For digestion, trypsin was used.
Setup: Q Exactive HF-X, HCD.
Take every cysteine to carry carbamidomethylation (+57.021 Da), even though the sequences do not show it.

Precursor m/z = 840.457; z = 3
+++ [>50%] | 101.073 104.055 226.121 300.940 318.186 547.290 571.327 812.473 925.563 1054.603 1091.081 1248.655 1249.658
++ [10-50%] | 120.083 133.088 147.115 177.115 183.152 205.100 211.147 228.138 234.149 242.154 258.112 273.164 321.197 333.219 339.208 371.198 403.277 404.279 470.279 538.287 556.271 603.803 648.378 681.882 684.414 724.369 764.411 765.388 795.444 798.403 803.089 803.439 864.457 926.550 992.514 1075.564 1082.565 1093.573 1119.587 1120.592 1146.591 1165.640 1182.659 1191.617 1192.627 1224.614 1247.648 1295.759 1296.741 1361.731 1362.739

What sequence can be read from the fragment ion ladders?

Precursor record: m/z 840.457 | charge 3+ | neutral mass 2518.349 Da.

y series, C-terminal end first, starting from the mass of water plus a proton (19.018):
y1 147.115: +128.097 = K
y2 234.149: +87.034 = S
y3 333.219: +99.070 = V
y4 470.279: +137.060 = H
y5 571.327: +101.048 = T
y6 684.414: +113.087 = L/I
y7 812.473: +128.059 = Q
y8 925.563: +113.090 = L/I
y9 1054.603: +129.040 = E
y10 1182.659: +128.056 = Q
y11 1295.759: +113.100 = L/I
End of the y ladder to MH+: 1223.60 = a stretch that the mass alone does not identify

b-ion series, N-terminus onward, starting at 1.007 (a proton):
b2 211.147: +210.140 = maybe L/I + P; order not shown
b3 339.208: +128.061 = Q
b? 765.388: +426.180 = a stretch that the mass alone does not identify
b? 864.457: +99.069 = V
b? 992.514: +128.057 = Q
b? 1093.573: +101.059 = T
b? 1224.614: +131.041 = M

These singly charged ions give only part of the sequence: [gap 210.140]Q[gap 426.180]VQTMLQELQLTHVSK. Each L may be isoleucine.

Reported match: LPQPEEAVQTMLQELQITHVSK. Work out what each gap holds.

210.140: LP, 210.137 by calculation
426.180: PEEA, 426.175 by calculation
Whole peptide: calculated 2518.310 Da, measured 2518.349.

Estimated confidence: 99%
What each peak is: y1 147.115, y2 234.149, y3 333.219, y4 470.279, y5 571.327, y6 684.414, y7 812.473, y8 925.563, y9 1054.603, y10 1182.659, y11 1295.759, y11^2+ 648.378, y19^2+ 1091.081, b2 211.147, b3 339.208, b7 765.388, b8 864.457, b9 992.514, b10 1093.573, b11 1224.614, y7-NH3 795.444, y10-NH3 1165.640, y19-NH3^2+ 1082.565, y20-NH3^2+ 1146.591, b3-H2O 321.197, b5-H2O 547.290, b10-H2O 1075.564, a2 183.152, int(PQ) 226.121, int(VQ) 228.138, int(LQ) 242.154, int(QE) 258.112, int(LQE) 371.198, Q immonium 101.073, M immonium 104.055